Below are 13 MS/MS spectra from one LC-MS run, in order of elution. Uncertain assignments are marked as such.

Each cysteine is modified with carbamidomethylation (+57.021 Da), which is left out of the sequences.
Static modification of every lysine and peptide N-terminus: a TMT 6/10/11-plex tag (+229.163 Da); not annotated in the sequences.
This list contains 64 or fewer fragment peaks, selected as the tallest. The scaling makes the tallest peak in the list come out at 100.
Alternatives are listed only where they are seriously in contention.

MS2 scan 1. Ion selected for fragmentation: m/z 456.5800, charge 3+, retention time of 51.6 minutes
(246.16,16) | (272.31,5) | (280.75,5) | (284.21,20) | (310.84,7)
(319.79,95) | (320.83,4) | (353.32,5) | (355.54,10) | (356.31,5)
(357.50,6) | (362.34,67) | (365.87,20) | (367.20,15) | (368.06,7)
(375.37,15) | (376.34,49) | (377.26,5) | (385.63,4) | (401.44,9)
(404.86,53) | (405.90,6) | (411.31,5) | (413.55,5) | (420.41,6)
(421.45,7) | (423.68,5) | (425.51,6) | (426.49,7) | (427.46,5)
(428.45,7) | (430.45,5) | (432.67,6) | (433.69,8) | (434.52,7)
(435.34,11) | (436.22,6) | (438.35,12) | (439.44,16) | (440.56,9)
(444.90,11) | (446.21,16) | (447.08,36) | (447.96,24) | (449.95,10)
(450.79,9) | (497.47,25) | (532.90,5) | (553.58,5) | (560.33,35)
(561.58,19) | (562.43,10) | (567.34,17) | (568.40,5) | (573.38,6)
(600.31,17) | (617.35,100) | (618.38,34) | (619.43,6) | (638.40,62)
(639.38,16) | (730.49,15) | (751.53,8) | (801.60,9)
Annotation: 246.16 (y2 +AR); 375.37 (y3 +E); 446.21 (y4 +A); 560.33 (y5 +N); 280.75 (y5^2); 617.35 (y6 +G); 730.49 (y7 +I); 365.87 (y7^2); 801.60 (y8 +A); 401.44 (y8^2); 367.20 (b1 +H); 438.35 (b2 +A); 567.34 (b3 +E); 284.21 (b3^2); 638.40 (b4 +A); 319.79 (b4^2); 751.53 (b5 +I); 376.34 (b5^2); 404.86 (b6^2 +G); 497.47 (b8^2 +NA); 600.31 (y6-NH3); 568.40 (b3 iso1); 618.38 (y6 iso1); 639.38 (b4 iso1)
Leading candidate: HAEAIGNAEAR [99%]
Calculated mass: 1366.7156 Da; Matched intensity: 63%; Source protein: Phosphoglycerate mutase (Synpcc7942_1516, Q31N23); Taxon: Synechococcus elongatus; Neutral mass: 1366.718 Da

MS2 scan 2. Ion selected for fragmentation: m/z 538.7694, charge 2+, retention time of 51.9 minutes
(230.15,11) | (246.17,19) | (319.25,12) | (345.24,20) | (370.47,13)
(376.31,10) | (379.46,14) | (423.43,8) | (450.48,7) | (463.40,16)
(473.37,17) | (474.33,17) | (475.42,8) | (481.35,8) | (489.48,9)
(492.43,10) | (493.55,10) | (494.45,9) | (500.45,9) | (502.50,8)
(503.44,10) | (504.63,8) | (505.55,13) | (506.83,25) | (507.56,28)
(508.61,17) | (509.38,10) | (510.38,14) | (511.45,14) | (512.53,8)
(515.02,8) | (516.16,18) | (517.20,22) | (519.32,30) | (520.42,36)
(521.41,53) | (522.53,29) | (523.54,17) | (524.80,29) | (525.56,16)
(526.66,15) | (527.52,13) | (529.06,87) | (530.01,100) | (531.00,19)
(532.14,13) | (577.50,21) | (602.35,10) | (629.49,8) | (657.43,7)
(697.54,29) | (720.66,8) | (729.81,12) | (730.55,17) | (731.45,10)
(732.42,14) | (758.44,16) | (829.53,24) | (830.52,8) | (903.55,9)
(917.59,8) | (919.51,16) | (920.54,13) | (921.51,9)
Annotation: 319.25 (y3 +SGR); 732.42 (y6 +FHE); 345.24 (b1 +D); 492.43 (b2 +F); 629.49 (b3 +H); 758.44 (b4 +E); 423.43 (b5^2 +S); 530.01 (parent-H2O^2)
Leading candidate: DFHESGR [90%]
Calculated mass: 1075.5250 Da; Matched intensity: 17%; Source protein: ATPase (Synpcc7942_0181, Q31RV6); Taxon: Synechococcus elongatus; Neutral mass: 1075.524 Da

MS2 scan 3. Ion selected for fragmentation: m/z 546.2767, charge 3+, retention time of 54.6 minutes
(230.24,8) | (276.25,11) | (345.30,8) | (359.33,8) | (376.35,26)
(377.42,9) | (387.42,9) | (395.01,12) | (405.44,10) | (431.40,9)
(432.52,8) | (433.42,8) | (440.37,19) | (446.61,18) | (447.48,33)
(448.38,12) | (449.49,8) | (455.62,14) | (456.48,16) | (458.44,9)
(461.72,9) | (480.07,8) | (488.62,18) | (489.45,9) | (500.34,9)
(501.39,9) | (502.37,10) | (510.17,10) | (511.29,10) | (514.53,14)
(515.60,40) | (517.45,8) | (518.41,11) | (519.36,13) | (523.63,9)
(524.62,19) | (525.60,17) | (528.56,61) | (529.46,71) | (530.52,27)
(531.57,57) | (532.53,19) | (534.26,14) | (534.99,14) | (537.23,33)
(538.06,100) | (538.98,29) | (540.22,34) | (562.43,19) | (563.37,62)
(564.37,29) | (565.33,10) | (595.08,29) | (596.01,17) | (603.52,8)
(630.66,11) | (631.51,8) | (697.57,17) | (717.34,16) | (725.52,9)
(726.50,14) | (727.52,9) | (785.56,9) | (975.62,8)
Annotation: 563.37 (y5); 540.22 (y11^2); 975.62 (b8); 538.06 (b9^2 +V); 564.37 (y5 iso1)
Leading candidate: TQVSGASDVPSM(+15.99)GR [90%]
Calculated mass: 1635.8089 Da; Matched intensity: 19%; Source protein: Cytochrome b6-f complex iron-sulfur subunit (petC, Q31NV7); Taxon: Synechococcus elongatus; Neutral mass: 1635.808 Da

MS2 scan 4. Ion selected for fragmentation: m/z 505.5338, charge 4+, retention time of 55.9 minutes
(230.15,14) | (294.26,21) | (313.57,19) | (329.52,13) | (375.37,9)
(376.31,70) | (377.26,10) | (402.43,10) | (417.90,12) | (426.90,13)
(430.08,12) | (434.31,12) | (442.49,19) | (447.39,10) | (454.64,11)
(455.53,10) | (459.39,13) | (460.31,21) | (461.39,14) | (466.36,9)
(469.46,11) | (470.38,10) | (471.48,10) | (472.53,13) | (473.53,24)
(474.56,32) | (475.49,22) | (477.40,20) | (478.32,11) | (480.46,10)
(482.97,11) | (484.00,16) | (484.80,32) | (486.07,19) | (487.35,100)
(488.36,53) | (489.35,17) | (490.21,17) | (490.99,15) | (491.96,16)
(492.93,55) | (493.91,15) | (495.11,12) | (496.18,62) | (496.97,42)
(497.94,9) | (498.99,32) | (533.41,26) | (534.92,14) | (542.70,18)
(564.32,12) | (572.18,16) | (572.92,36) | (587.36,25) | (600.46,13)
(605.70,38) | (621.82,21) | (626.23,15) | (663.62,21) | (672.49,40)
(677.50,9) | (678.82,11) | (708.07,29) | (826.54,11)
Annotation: 376.31 (y1 +K); 447.39 (y2 +A); 605.70 (y4 +GT); 474.56 (y8^2); 487.35 (y12^3); 460.31 (b2 +ET); 472.53 (b6^2); 621.82 (b9^2 +EAV); 672.49 (b10^2 +T); 708.07 (b11^2 +A); 533.41 (a3); 587.36 (y10^2 or y4-H2O); 377.26 (y1 iso1)
Leading candidate: ETTERPEAVTAGTAK [99%]
Calculated mass: 2018.1050 Da; Matched intensity: 32%; Source protein: UDP-N-acetylglucosamine 2-epimerase (non-hydrolyzing) (Synpcc7942_0552, Q31QT5); Taxon: Synechococcus elongatus; Neutral mass: 2018.106 Da

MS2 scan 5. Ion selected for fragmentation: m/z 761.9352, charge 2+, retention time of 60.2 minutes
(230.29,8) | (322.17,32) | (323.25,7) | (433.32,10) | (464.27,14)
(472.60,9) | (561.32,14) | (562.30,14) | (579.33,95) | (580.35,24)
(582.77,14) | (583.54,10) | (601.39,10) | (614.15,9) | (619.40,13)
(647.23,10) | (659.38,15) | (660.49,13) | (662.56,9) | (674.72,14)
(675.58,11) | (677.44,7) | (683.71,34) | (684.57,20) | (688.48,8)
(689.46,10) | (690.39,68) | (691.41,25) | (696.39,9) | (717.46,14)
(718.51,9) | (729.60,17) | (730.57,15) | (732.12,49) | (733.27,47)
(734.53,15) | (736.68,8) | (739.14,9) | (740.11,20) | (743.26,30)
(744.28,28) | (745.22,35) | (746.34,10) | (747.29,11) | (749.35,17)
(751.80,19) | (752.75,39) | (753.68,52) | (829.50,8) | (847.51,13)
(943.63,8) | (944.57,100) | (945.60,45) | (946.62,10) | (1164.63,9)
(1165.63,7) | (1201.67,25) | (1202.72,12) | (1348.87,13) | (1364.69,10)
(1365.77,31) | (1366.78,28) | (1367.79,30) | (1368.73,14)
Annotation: 322.17 (y2 +FR); 579.33 (y4 +QE); 1164.63 (y7 +LKD); 582.77 (y7^2); 829.50 (b3 +ELK); 944.57 (b4 +D); 1201.67 (b6 +QE); 1348.87 (b7 +F); 561.32 (y4-H2O); 677.44 (y5-NH3); 752.75 (parent-H2O^2); 580.35 (y4 iso1); 945.60 (b4 iso1); 1165.63 (y7 iso1); 1202.72 (b6 iso1)
Leading candidate: ELKDQEFR [98%]
Calculated mass: 1521.8557 Da; Matched intensity: 33%; Neutral mass: 1521.856 Da

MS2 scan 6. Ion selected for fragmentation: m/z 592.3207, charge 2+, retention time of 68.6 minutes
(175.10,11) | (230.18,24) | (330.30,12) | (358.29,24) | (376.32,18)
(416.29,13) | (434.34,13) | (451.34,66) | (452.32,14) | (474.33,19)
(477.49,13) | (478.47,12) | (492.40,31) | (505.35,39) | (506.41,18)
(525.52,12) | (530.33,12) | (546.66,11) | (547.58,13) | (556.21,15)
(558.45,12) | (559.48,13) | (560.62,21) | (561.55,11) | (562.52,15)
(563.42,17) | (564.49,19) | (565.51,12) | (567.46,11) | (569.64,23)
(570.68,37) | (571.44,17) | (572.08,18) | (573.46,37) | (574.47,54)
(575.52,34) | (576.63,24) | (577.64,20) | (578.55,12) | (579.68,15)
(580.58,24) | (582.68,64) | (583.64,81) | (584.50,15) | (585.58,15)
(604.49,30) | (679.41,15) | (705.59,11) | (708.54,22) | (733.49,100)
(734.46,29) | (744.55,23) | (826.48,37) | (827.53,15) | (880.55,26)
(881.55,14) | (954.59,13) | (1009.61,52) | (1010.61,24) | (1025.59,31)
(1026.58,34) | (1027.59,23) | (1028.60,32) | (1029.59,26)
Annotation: 175.10 (y1 +R); 451.34 (y3 +FE); 679.41 (y5 +VE); 826.48 (y6 +F); 358.29 (b1 +Q); 505.35 (b2 +F); 604.49 (b3 +V); 733.49 (b4 +E); 880.55 (b5 +F); 1009.61 (b6 +E); 330.30 (a1); 583.64 (parent-H2O^2); 452.32 (y3 iso1); 734.46 (b4 iso1); 827.53 (y6 iso1); 881.55 (b5 iso1); 1010.61 (b6 iso1)
Leading candidate: QFVEFER [99%]
Calculated mass: 1182.6236 Da; Matched intensity: 38%; Neutral mass: 1182.627 Da

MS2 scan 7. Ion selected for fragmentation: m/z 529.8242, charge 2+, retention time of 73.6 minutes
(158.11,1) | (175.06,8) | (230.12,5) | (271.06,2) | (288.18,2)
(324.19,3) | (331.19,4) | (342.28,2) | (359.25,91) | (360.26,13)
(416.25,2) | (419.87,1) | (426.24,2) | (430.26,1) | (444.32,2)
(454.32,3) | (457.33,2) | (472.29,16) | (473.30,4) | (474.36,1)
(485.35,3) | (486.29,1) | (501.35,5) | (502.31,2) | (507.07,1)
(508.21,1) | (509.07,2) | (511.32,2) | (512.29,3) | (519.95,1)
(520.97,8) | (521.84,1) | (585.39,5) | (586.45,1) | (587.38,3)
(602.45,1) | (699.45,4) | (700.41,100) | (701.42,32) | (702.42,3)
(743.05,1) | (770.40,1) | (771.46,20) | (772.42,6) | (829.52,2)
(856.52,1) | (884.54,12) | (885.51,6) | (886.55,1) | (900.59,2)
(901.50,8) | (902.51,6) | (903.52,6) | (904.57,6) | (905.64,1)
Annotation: 175.06 (y1 +R); 587.38 (y5); 700.41 (y6 +L); 472.29 (b2 +EL); 585.39 (b3 +L); 771.46 (b5 +DA); 884.54 (b6 +I); 454.32 (b2-H2O); 331.19 (a1); 444.32 (a2); 359.25 (y3 or b1); 520.97 (parent-H2O^2); 473.30 (b2 iso1); 586.45 (b3 iso1); 701.42 (y6 iso1); 772.42 (b5 iso1); 885.51 (b6 iso1)
Leading candidate: ELLDAIR [99%]
Calculated mass: 1057.6334 Da; Matched intensity: 76%; Source protein: Histidinol dehydrogenase (hisD, Q5MZ26); Taxon: Synechococcus sp.; Neutral mass: 1057.634 Da

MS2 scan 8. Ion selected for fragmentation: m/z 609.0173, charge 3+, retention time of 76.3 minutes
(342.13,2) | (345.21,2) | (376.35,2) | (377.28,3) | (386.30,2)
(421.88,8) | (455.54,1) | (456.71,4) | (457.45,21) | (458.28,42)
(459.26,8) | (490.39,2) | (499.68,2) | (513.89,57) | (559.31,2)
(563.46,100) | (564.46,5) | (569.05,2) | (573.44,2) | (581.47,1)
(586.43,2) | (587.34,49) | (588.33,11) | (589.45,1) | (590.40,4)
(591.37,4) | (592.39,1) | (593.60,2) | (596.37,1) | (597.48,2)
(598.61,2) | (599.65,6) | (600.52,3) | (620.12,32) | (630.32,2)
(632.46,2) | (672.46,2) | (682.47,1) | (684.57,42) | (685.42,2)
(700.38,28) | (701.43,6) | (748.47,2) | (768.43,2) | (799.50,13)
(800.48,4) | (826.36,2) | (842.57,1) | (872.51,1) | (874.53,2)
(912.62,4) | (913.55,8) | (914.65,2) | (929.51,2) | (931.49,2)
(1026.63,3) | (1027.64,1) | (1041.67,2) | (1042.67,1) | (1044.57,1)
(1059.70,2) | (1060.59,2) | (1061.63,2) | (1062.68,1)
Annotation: 458.28 (y4); 587.34 (y5 +E); 700.38 (y6 +L); 799.50 (y7 +V); 912.62 (y8 +I); 456.71 (y8^2); 913.55 (b8); 457.45 (b8^2); 1026.63 (b9 +I); 513.89 (b9^2); 620.12 (b11^2 +VL); 684.57 (b12^2 +E); 563.46 (y11^2 or b10^2); 459.26 (y4 iso1); 588.33 (y5 iso1); 701.43 (y6 iso1); 800.48 (y7 iso1); 914.65 (b8 iso1); 1027.64 (b9 iso1)
Leading candidate: AIGQTAAAIVLEPEGR [90%]
Calculated mass: 1824.0308 Da; Matched intensity: 81%; Neutral mass: 1824.030 Da

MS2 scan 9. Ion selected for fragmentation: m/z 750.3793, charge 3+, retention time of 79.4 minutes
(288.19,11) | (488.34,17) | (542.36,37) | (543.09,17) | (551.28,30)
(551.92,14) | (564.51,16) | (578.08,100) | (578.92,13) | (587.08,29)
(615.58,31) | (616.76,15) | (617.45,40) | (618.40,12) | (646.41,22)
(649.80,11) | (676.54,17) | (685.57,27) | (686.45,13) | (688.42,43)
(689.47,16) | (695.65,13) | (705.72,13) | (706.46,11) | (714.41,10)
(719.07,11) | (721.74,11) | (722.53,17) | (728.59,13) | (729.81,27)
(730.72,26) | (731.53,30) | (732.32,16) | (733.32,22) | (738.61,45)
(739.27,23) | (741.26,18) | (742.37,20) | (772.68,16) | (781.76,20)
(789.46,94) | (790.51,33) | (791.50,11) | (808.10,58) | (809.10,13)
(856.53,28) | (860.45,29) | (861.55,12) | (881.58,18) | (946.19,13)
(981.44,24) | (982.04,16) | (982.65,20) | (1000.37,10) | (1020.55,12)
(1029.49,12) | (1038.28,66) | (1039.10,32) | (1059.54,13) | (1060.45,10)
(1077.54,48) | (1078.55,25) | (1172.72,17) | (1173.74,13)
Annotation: 288.19 (y2 +IR); 488.34 (y4 +EA); 617.45 (y5 +E); 688.42 (y6 +A); 860.45 (y8 +AT); 1020.55 (y9 +C); 1077.54 (y10 +G); 676.54 (b3 +IWM(+15.99)); 1172.72 (b8); 615.58 (b9^2 +G); 695.65 (b10^2 +C); 881.58 (b14^2); 946.19 (b15^2 +E); 981.44 (b16^2 +A); 1038.28 (b17^2 +I); 808.10 (b13-H2O^2); 789.46 (y7 or b4); 618.40 (y5 iso1); 689.47 (y6 iso1); 861.55 (y8 iso1); 1078.55 (y10 iso1); 1173.74 (b8 iso1)
Leading candidate: IWM(+15.99)LPNTAGCATAEEAIR [98%]
Calculated mass: 2248.1183 Da; Matched intensity: 41%; Neutral mass: 2248.116 Da

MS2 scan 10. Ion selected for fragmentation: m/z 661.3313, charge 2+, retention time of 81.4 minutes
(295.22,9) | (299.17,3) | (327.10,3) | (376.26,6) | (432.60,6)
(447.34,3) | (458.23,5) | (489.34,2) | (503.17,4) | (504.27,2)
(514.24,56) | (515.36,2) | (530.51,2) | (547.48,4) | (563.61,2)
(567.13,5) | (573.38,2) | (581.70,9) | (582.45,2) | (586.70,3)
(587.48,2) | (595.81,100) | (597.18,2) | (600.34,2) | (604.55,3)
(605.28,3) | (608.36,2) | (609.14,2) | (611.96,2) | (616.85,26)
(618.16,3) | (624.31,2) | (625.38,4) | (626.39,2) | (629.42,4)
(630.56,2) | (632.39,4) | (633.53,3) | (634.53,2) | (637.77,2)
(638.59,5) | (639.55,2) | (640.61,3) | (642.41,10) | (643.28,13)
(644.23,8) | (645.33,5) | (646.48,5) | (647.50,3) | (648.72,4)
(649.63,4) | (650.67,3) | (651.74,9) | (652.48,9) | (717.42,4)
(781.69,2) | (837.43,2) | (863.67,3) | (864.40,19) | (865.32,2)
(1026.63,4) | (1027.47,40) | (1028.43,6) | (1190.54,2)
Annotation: 295.22 (y2 +YI); 458.23 (y3 +Y); 605.28 (y4 +M(+15.99)); 489.34 (b3 +AST); 717.42 (b5 +DL); 864.40 (b6 +M(+15.99)); 1027.47 (b7 +Y); 1190.54 (b8 +Y); 652.48 (parent-H2O^2); 865.32 (b6 iso1); 1028.43 (b7 iso1)
Leading candidate: ASTDLM(+15.99)YYI [99%]
Calculated mass: 1320.6474 Da; Matched intensity: 22%; Source protein: Transcriptional regulator, BadM/Rrf2 family (Synpcc7942_1465, Q31N74); Taxon: Synechococcus elongatus; Neutral mass: 1320.648 Da

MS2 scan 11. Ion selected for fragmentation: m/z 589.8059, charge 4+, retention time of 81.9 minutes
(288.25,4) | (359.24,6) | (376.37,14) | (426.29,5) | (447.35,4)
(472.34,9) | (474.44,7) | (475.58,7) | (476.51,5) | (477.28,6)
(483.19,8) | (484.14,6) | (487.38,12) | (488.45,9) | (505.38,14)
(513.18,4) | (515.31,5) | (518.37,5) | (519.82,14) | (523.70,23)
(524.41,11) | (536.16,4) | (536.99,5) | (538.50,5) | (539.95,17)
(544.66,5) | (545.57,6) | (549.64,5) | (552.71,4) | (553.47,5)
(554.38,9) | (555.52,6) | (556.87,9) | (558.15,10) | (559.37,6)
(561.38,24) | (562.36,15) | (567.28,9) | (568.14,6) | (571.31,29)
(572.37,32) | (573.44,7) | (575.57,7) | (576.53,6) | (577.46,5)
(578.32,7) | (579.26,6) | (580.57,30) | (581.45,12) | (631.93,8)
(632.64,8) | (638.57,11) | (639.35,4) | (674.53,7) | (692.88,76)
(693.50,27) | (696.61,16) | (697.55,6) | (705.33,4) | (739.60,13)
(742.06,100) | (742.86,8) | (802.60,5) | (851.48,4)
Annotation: none made
Leading candidate: no confident match
Neutral mass: 2355.194 Da

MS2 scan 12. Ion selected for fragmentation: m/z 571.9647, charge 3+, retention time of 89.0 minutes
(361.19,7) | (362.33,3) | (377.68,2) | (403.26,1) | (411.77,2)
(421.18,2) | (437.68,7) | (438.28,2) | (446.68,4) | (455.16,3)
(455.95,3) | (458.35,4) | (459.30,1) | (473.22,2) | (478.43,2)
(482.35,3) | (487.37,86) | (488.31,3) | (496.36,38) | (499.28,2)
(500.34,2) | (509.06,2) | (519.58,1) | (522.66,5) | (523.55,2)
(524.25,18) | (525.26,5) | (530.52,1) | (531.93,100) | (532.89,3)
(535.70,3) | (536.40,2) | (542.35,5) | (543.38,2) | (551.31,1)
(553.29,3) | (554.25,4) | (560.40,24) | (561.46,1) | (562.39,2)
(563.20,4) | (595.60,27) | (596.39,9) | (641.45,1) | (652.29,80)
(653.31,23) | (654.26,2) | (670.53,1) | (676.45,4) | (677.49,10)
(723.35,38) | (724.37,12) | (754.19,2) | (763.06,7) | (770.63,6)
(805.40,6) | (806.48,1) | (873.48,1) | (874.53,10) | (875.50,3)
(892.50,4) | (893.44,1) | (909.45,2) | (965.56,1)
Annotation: 361.19 (y2 +WR); 524.25 (y3 +Y); 652.29 (y5 +GA); 723.35 (y6 +A); 455.16 (y8^2 +SV); 563.20 (b3 +AFD); 676.45 (b4 +L); 805.40 (b5 +E); 892.50 (b6 +S); 496.36 (b7^2 +V); 531.93 (b8^2 +A); 560.40 (b9^2 +G); 595.60 (b10^2 +A); 677.49 (b11^2 +Y); 874.53 (b6-H2O); 487.37 (b7-H2O^2); 525.26 (y3 iso1); 653.31 (y5 iso1); 724.37 (y6 iso1); 806.48 (b5 iso1); 875.50 (b6-H2O iso1); 893.44 (b6 iso1)
Leading candidate: AFDLESVAGAYWR [99%]
Calculated mass: 1712.8725 Da; Matched intensity: 82%; Neutral mass: 1712.872 Da

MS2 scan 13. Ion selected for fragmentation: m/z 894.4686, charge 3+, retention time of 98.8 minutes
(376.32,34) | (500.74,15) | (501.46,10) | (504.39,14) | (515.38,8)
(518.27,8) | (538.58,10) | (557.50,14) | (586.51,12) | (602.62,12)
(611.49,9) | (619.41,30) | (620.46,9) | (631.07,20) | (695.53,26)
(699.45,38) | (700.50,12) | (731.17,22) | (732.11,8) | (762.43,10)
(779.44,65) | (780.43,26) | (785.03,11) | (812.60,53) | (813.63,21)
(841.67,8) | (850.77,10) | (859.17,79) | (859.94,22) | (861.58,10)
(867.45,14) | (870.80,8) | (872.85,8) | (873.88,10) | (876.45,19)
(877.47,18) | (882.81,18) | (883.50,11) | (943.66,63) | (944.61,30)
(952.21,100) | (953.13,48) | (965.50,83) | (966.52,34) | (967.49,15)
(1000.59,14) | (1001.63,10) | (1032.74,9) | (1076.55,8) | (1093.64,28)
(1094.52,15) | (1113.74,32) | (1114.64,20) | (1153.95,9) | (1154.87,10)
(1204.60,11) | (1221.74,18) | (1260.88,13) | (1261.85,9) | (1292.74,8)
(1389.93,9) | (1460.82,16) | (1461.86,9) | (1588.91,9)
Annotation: 376.32 (y1 +K); 504.39 (y2 +Q); 619.41 (y3 +D); 779.44 (y4 +C); 965.50 (y5 +W); 1093.64 (y6 +Q); 1221.74 (y7 +Q); 611.49 (y7^2); 1292.74 (y8 +A); 785.03 (y10^2 +M(+15.99)E); 841.67 (y11^2 +L); 515.38 (b3 +ATL); 586.51 (b4 +A); 699.45 (b5 +L); 812.60 (b6 +L); 943.66 (b7 +M); 1000.59 (b8 +G); 1113.74 (b9 +L); 557.50 (b9^2); 1260.88 (b10 +M(+15.99)); 631.07 (b10^2); 1389.93 (b11 +E); 695.53 (b11^2); 1460.82 (b12 +A); 731.17 (b12^2); 1588.91 (b13 +Q); 859.17 (b14^2 +Q); 952.21 (b15^2 +W); 1153.95 (b18^2 +CDQ); 762.43 (y4-NH3); 1076.55 (y6-NH3); 1204.60 (y7-NH3); 620.46 (y3 iso1); 700.50 (b5 iso1); 780.43 (y4 iso1); 813.63 (b6 iso1); 944.61 (b7 iso1); 966.52 (y5 iso1); 1001.63 (b8 iso1); 1094.52 (y6 iso1); 1114.64 (b9 iso1); 1261.85 (b10 iso1); 1461.86 (b12 iso1)
Leading candidate: ATLALLMGLM(+15.99)EAQQWCDQK [99%]
Calculated mass: 2680.3792 Da; Matched intensity: 78%; Neutral mass: 2680.384 Da

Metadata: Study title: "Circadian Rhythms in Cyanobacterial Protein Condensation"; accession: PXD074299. Organism: Synechococcus elongatus PCC 7942 = FACHB-805. The study asks how the circadian clock controls glycogen metabolism in the cyanobacterium Synechococcus elongatus PCC 7942, focusing on rhythmic condensation of glycogen synthase GlgA. Cells collected at dawn and dusk were separated into insoluble pellet and soluble supernatant fractions, and their proteomes were compared by TMT-labelled quantitative proteomics. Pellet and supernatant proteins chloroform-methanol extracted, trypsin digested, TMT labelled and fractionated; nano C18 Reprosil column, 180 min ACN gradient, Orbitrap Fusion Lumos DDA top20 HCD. Recorded for this sample: strain: PCC 7942; time: dawn; extract: soluble supernatant fraction. Protein cleavage by trypsin. Note that the data were acquired on Orbitrap Fusion Lumos with CID fragmentation. Fragments were measured at unit resolution, so match them within 0.5 m/z.